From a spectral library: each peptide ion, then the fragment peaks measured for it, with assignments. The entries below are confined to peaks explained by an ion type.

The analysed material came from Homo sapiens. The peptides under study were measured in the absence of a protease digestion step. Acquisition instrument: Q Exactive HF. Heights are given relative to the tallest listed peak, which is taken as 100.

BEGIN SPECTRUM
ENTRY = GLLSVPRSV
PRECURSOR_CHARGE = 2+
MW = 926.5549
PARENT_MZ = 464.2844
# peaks
> (72.0820,17) [imm. V]
> (86.0970,100) [imm. L/I]
> (143.1180,42) [a2]
> (171.1130,23) [b2]
> (173.1290,5) [internal LS-CO]
> (201.1240,7) [internal LS]
> (254.1620,2) [internal PR]
> (284.1970,7) [b3]
> (353.2180,5) [b4-H2O]
> (371.2300,2) [b4]
> (440.2630,2) [y4-H2O]
> (441.2460,6) [y4-NH3]
> (452.2890,2) [b5-H2O]
> (458.2730,63) [y4]
> (557.3420,16) [y5]
> (644.3740,52) [y6]
> (757.4580,15) [y7]
END SPECTRUM
Assignment confidence: high, 99%